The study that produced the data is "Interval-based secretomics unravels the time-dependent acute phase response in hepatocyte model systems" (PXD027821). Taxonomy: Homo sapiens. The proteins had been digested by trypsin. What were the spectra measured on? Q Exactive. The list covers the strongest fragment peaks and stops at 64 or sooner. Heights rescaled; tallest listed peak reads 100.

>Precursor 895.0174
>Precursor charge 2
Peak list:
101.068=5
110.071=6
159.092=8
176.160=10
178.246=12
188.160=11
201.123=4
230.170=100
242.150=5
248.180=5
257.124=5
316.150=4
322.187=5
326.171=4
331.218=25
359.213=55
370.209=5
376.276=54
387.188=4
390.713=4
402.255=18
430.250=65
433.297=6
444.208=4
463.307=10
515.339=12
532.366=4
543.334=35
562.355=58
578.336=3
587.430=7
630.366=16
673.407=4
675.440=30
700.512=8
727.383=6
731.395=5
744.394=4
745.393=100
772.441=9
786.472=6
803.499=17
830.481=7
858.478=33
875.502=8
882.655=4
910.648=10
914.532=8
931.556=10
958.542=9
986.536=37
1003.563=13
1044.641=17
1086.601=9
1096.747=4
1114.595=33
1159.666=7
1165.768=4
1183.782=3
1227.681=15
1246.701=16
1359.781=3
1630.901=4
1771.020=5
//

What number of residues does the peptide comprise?
Number of residues: 11.

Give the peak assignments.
{"Imm-W": 159.092, "internal IS": 201.123, "cleaved tag": 230.170, "internal LQ": 242.150, "internal QQ": 257.124, "internal ISD": 316.150, "a(1)": 331.218, "b(1)": 359.213, "internal LQQ": 370.209, "y(1)": 376.276, "internal AISD": 387.188, "a(2)": 402.255, "b(2)": 430.250, "internal SDLQ": 444.208, "a(3)": 515.339, "b(3)": 543.334, "y(2)": 562.355, "b(4)": 630.366, "y(3)": 675.440, "b(5)-H2O": 727.383, "b(5)": 745.393, "y(4)-NH3": 786.472, "y(4)": 803.499, "a(6)": 830.481, "b(6)": 858.478, "y(5)-NH3": 914.532, "y(5)": 931.556, "a(7)": 958.542, "b(7)": 986.536, "y(6)": 1044.641, "a(8)": 1086.601, "b(8)": 1114.595, "y(7)": 1159.666, "b(9)": 1227.681, "y(8)": 1246.701, "y(9)": 1359.781}

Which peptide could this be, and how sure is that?
[+229.1629]-EAISDLQQLWK[+229.1629], probability 0.99

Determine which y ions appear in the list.
y1, y2, y3, y4, y5, y6, y7, y8 and y9.

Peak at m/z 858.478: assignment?
m/z 858.478: b(6), the first 6 residues (EAISDL), charge 1+.